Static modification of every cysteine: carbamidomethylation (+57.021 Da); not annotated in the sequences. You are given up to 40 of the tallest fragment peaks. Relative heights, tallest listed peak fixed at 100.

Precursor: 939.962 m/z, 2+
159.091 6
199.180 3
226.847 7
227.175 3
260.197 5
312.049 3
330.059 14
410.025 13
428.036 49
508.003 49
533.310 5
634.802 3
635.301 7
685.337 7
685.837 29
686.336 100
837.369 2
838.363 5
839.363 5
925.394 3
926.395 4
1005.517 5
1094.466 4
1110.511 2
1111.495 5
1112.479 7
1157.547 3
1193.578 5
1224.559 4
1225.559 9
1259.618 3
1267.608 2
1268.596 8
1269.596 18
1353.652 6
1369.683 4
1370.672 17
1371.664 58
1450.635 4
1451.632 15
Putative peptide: QAQINGLEMAFLSAEEK
Posterior probability: 60%
Runners-up: nothing close
Measured neutral mass: 1877.909 Da
Peak labels: 1267.608 [y11]

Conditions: Derived from Escherichia coli. Sample details: material: cells. Peptides were produced with trypsin as the protease. Ions fragmented via HCD.